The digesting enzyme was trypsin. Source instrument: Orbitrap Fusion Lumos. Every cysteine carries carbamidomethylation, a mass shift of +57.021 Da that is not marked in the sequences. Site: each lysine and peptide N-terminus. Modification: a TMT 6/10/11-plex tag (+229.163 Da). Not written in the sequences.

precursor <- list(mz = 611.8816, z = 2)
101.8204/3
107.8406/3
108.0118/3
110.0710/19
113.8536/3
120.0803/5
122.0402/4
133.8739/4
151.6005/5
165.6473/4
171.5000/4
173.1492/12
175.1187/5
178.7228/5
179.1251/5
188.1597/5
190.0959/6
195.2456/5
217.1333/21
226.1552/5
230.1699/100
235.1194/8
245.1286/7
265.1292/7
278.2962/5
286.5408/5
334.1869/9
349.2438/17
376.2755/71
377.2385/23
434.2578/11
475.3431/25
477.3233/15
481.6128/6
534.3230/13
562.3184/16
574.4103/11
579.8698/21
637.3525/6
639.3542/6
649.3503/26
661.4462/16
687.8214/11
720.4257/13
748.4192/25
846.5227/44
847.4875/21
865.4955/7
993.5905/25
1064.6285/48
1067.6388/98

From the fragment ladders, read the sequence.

Precursor: m/z 611.8816; charge: 2+; neutral mass: 1221.749 Da.

We read the y series from the C-terminus, starting from water plus a proton (19.018):
y1 376.2755: +357.2577 = K(+229.16)
y2 475.3431: +99.0676 = V
y3 574.4103: +99.0672 = V
y4 661.4462: +87.0359 = S
y6 846.5227: +185.0765 = perhaps A + N, or G + Q (order unknown)
Beyond the last y ion, up to the whole peptide (MH+): 376.23 = F with the terminal +229.16

The b ladder begins at 1.007 (a proton) and is read from the N-terminus:
b1 377.2385: +376.2312 = F with the terminal +229.16
b2 434.2578: +57.0193 = G
b3 562.3184: +128.0606 = Q
b4 649.3503: +87.0319 = S
b5 748.4192: +99.0689 = V
b6 847.4875: +99.0683 = V
From the last b ion up to MH+ less water: 357.26 = K(+229.16)

The match is FGQSVVK (calculated mass 1221.749 Da).

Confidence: 0.99
Ions assigned:
ion	m/z
whole tag	230.1699
y1	376.2755
y6	846.5227
b4	649.3503
y2	475.3431
b5	748.4192
b1	377.2385
b6	847.4875
a1	349.2438
b3	562.3184
y4	661.4462
a3	534.3230
a5	720.4257
y3	574.4103
b2	434.2578
F immonium	120.0803